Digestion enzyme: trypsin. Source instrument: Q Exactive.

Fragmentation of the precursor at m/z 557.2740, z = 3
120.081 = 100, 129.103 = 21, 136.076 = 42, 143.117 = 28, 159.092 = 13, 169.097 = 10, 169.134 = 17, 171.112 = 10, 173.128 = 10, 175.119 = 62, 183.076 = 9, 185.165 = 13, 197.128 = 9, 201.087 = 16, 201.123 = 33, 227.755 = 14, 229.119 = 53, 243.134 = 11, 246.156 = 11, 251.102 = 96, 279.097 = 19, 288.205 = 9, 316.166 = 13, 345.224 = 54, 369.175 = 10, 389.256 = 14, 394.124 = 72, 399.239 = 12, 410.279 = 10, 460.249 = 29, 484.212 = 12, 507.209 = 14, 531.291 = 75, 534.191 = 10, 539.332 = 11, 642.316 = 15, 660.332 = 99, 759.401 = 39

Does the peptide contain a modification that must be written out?
No, none to report.

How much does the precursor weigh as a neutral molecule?
It comes to 1668.800 Da, via (m/z − 1.00728) × 3.

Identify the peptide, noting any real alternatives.
DYDLVFSAVEADVAR
Certainty: 0.99

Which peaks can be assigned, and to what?
120.081 [immonium F], 136.076 [immonium Y], 143.117 [internal AV-CO], 171.112 [internal AV], 175.119 [y_1], 183.076 [internal EA-H2O], 201.087 [internal EA], 201.123 [internal DL-CO], 229.119 [internal DL], 246.156 [y_2], 251.102 [a_2], 279.097 [b_2], 345.224 [y_3], 394.124 [b_3], 460.249 [y_4], 507.209 [b_4], 531.291 [y_5], 642.316 [y_6-H2O], 660.332 [y_6], 759.401 [y_7]

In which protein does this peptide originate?
aspartate-semialdehyde dehydrogenase (asd, Q1D7W5), residues 83 to 97.

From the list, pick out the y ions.
y1, y2, y3, y4, y5, y6 and y7.

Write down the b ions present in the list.
b2, b3 and b4.